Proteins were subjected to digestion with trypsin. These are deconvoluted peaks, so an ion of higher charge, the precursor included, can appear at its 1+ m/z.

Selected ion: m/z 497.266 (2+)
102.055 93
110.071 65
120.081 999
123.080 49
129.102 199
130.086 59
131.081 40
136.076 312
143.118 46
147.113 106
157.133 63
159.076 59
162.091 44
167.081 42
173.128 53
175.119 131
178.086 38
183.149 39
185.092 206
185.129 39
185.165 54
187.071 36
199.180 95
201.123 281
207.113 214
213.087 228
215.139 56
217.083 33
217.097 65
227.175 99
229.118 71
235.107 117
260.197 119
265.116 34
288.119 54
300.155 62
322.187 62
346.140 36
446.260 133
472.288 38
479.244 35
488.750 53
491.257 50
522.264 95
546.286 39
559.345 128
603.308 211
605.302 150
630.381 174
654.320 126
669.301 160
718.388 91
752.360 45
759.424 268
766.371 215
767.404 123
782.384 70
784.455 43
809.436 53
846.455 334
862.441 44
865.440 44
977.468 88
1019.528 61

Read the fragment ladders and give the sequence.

Precursor neutral mass is 992.517 Da (m/z 497.266, charge state 2+).

y ladder (C-terminus first), start = water + proton (19.018):
y1 147.113: +128.095 = K
y2 260.197: +113.084 = L/I
y(n) 446.260: +186.063 = a gap consistent with W, or A + D, or E + G
y(n) 559.345: +113.085 = L/I
y(n) 630.381: +71.036 = A
y(n) 759.424: +129.043 = E
y(n) 846.455: +87.031 = S
End of the y ladder to MH+: 147.07 = F

Combined: FSEAL<186.063>LK. These steps give only the mass of each gap. Read L as L or I.

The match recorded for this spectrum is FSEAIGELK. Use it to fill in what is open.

186.063 Da is GE, whose residues add up to 186.064.
The peptide's calculated mass is 992.518 Da.

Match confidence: very strong
Ions assigned:
ion	m/z
immonium F	120.081
y8	846.455
y7	759.424
a2	207.113
y1-H2O	129.102
y6	630.381
y4	446.260
y5	559.345
y2	260.197
b2	235.107
y1	147.113
immonium E	102.055
b2-H2O	217.097
int(AI-CO)	157.133
int(IGE)	300.155
y1-NH3	130.086
int(GE-CO)	159.076
int(SEA)	288.119
p-NH3++	488.750
int(AI)	185.129
b3-H2O	346.140
int(GE)	187.071
int(SE)	217.083